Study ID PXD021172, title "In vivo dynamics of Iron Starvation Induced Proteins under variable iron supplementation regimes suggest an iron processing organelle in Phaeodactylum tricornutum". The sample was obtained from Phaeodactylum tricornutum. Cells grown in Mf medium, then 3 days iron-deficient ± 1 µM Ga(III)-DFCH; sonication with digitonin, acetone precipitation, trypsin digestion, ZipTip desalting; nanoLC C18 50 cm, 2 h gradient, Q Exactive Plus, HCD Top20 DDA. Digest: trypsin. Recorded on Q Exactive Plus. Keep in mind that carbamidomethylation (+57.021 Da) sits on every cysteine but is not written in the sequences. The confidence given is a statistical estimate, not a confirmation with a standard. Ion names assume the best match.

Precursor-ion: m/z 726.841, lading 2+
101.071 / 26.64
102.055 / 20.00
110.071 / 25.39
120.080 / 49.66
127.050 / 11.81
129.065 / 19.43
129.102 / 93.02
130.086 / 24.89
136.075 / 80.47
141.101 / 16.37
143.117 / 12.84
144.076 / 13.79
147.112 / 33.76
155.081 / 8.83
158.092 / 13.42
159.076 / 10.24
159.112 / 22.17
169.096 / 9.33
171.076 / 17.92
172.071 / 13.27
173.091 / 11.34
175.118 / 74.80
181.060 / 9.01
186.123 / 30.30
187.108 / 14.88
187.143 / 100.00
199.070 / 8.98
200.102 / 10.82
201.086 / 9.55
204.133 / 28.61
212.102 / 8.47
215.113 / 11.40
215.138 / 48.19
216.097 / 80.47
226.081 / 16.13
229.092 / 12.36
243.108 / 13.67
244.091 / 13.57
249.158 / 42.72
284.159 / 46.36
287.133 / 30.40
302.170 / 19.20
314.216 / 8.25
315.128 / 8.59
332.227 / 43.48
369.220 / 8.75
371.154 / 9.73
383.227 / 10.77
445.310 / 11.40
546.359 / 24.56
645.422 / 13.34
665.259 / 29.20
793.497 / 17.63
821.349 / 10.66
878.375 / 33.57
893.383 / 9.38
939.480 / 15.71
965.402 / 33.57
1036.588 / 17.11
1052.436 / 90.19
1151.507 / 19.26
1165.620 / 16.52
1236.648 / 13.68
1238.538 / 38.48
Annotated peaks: 101.071 Imm-Q, 158.092 y1-17, 175.118 y1, 187.143 a2, 215.138 b2, 284.159 b3-18, 302.170 b3, 383.227 b4-18, 665.259 y5, 821.349 y7, 878.375 y8, 965.402 y9, 1052.436 y10, 1151.507 y11, 1238.538 y12
Top hit: TLSVSSGGVSCQDR (0.99)
Mods: only the fixed ones; Molecular formula: C56H97N19O24S; Calculated mass: 1451.6675 Da; Explained intensity: 36%; Cleavages seen: 8 of 13; Protein's organism: Phaeodactylum tricornutum